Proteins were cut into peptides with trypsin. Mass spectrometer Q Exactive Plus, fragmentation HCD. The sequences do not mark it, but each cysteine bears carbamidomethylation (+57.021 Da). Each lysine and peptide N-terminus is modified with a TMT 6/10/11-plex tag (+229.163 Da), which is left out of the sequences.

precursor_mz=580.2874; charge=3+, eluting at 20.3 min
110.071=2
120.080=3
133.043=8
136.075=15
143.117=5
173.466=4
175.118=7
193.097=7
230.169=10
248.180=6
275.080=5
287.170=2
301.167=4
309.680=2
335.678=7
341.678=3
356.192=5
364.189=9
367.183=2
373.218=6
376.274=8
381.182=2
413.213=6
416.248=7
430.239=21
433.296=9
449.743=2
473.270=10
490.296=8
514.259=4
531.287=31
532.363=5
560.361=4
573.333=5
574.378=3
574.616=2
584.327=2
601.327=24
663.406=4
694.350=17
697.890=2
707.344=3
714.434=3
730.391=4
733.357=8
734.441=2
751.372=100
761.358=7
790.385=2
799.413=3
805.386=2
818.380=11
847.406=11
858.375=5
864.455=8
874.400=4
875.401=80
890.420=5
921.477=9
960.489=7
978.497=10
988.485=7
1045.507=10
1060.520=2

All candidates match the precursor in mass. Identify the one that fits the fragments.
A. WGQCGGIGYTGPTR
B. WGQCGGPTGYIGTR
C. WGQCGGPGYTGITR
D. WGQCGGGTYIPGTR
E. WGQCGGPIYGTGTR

Option A, WGQCGGIGYTGPTR.

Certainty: firm
Matched peaks: 175.12 is y1; 373.22 is y3; 430.24 is y4; 531.29 is y5; 694.35 is y6; 751.37 is y7; 864.46 is y8; 921.48 is y9; 978.50 is y10; 416.25 is b1; 473.27 is b2; 601.33 is b3; 761.36 is b4; 818.38 is b5; 875.40 is b6; 988.49 is b7; 1045.51 is b8; 356.19 is y3-17; 413.21 is y4-17; 514.26 is y5-17; 733.36 is y7-18; 367.18 is y7-18^2; 960.49 is y10-18; 858.38 is b6-17; 573.33 is a3; 790.39 is a5; 847.41 is a6; 574.62 is parent-17^3; 275.08 is internal-CGG; 133.04 is Imm-C(cam); 136.08 is Imm-Y; 230.17 is cleaved tag